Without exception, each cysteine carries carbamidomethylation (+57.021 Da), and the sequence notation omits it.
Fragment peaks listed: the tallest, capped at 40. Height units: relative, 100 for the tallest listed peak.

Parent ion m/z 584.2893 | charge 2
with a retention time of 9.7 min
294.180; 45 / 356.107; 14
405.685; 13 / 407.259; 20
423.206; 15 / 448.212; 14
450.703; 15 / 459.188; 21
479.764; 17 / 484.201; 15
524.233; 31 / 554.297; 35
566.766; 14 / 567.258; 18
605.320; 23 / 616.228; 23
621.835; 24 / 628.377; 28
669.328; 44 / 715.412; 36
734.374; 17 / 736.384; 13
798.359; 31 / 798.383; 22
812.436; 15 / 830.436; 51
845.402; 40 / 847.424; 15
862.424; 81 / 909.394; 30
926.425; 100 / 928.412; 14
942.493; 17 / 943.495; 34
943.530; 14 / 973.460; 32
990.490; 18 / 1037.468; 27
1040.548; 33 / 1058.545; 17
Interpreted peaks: 294.180 (y2), 407.259 (y3), 554.297 (y4), 669.328 (y5), 798.359 (y6), 862.424 (y7-CH4SO), 909.394 (y7-NH3), 926.425 (y7), 990.490 (y8-CH4SO), 1037.468 (y8-NH3)
Interpretation: LQQEDM(ox)IFK (confidence 99%)
Elemental formula: C51H82N12O17S; Mass error: -0.1 ppm; Intensity explained: 40%; Cleavages seen: 6 of 8; Protein: Cilia- and flagella-associated protein 91 (Cfap91, Q8BRC6); Protein's organism: Mus musculus; Observed mass: 1166.564 Da

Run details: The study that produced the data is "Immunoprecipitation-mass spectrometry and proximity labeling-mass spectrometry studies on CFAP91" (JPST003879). This one is from Mus musculus. Experimental condition: method: nanoLC-MS/MS, timsTOF Pro. Proteins were subjected to digestion with trypsin.